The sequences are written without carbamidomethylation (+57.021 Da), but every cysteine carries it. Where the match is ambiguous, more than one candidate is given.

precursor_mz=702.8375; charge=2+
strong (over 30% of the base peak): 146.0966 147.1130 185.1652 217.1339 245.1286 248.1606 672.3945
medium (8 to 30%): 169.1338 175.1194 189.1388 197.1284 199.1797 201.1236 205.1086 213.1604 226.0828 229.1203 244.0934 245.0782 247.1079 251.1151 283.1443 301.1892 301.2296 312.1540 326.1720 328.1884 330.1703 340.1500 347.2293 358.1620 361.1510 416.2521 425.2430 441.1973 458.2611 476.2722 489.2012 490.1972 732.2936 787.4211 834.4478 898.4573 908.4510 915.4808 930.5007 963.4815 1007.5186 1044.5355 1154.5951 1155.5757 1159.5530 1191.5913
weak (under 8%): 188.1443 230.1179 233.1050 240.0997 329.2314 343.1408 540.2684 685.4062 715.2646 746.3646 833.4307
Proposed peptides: {"(+27.99)-FANEQDPVEVTK": "85%"}
Molecular formula: C61H93N15O23
Calculated monoisotopic mass: 1403.6569 Da
Error: +2.5 ppm
Explained intensity: 40%
Bonds covered: 9 of 11
Fragment assignments: y1 at 147.1130 | b2 at 247.1079 | y2 at 248.1606 | internal DPV at 312.1540 | internal PVE at 326.1720 | y6-NH3(2+) at 328.1884 | b3-H2O at 343.1408 | y3 at 347.2293 | b3 at 361.1510 | internal PVEV at 425.2430 | internal DPVE at 441.1973 | y4-H2O at 458.2611 | y4 at 476.2722 | b4 at 490.1972 | y6 at 672.3945 | b6-H2O at 715.2646 | y7 at 787.4211 | y8-NH3 at 898.4573 | y8 at 915.4808

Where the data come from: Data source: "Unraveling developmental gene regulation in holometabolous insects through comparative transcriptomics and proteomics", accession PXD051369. Sample organism: Bombyx mori. Experimental condition: material: whole animal; time: egg, freshly laid (white); stage: egg. The digest was prepared with trypsin. Instrument = Orbitrap Exploris 480; fragmentation = HCD.